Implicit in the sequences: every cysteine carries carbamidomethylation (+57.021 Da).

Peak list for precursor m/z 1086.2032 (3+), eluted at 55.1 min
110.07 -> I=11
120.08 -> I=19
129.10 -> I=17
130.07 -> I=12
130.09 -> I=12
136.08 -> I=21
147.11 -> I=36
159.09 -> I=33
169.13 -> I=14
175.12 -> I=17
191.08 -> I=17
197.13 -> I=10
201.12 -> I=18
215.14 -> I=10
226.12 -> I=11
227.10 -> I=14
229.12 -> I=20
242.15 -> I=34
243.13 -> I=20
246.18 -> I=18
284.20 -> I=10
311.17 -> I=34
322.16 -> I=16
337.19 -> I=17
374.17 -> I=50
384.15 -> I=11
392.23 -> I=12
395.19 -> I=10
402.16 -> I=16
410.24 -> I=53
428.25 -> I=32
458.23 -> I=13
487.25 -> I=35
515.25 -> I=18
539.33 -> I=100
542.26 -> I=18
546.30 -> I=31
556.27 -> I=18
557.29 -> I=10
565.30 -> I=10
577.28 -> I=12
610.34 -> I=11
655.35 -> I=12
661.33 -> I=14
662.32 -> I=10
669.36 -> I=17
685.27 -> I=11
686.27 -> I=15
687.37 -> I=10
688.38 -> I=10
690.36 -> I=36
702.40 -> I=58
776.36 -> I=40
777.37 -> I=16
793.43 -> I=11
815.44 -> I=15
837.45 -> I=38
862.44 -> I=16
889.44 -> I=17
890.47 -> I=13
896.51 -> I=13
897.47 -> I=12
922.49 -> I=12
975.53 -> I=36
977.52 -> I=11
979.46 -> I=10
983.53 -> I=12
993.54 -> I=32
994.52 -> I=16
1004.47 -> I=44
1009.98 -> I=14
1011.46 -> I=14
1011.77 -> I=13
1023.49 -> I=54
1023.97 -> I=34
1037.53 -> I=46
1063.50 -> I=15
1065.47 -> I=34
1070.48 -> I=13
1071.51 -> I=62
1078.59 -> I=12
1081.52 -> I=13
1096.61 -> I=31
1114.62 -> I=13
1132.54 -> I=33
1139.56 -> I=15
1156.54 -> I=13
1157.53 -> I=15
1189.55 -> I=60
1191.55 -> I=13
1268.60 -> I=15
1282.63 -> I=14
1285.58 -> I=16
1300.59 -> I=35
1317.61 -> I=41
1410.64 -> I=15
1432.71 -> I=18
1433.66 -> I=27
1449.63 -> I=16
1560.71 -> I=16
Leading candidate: QLSVPEFISLPVGTVENQQGQDIDDNWVK isolated at M+1
P(correct): 65%
Also possible: QLSVPEFISLPVGTVEN[+0.9840]QQGQDIDDNWVK, 15%; QLSVPEFISLPVGTVENQ[+0.9840]QGQDIDDNWVK, 5%
Protein's organism: Homo sapiens
Peak identities for the leading candidate: 120.08 immonium F | 129.10 y1-H2O+ | 130.09 y1-NH3+ | 147.11 y1+ | 159.09 immonium W | 242.15 b2+ | 246.18 y2+ | 311.17 b3-H2O+ | 374.17 PEF internal | 410.24 b4-H2O+ | 428.25 b4+ | 546.30 y4+ | 661.33 y5+ | 687.37 PEFISL internal | 688.38 PEFISL internal M+1 | 776.36 y6+ | 889.44 y7+ | 897.47 b8-NH3+ | 983.53 b9-H2O+ | 1004.47 y8+ | 1071.51 y19++ | 1096.61 b10-H2O+ | 1114.62 b10+ | 1132.54 y9+ | 1189.55 y10+ | 1300.59 y11-NH3+ | 1317.61 y11+

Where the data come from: The sample was obtained from Homo sapiens. The proteins were cleaved with trypsin. The experiment used HCD for fragmentation.